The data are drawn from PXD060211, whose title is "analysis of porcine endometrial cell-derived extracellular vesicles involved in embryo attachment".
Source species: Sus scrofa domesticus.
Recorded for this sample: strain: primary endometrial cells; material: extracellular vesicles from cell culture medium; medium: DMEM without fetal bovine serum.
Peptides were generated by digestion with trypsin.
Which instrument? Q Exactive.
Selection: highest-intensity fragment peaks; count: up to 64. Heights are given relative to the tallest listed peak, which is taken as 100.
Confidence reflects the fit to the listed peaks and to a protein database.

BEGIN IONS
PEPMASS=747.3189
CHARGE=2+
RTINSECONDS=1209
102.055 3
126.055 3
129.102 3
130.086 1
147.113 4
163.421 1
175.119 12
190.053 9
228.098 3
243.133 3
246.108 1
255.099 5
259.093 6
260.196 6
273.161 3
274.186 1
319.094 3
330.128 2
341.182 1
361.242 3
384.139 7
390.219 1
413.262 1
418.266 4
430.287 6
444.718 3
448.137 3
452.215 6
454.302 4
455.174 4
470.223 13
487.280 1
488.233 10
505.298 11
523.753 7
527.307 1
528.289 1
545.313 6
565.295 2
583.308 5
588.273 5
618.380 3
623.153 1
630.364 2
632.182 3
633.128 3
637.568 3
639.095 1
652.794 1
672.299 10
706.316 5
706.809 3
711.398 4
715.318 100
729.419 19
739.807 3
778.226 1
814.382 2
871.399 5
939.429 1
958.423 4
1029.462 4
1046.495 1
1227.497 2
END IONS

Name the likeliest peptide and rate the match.
[Acetyl]-M[Oxidation]EEASGGGGDDRVR [high, 99%]

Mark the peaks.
{"102.055": "imm E", "175.119": "y1", "190.053": "b1", "255.099": "b2-CH4SO", "274.186": "y2", "319.094": "b2", "330.128": "internal-EEA", "384.139": "b3-CH4SO", "413.262": "y3-NH3", "430.287": "y3", "444.718": "y9++", "448.137": "b3", "455.174": "b4-CH4SO", "488.233": "y10++", "523.753": "y11++", "527.307": "y4-H2O", "528.289": "y4-NH3", "545.313": "y4", "588.273": "y12++", "652.794": "y13++", "715.318": "precursor-CH4SO++", "814.382": "y8-NH3", "871.399": "y9-NH3", "958.423": "y10-NH3", "1029.462": "y11-NH3", "1046.495": "y11"}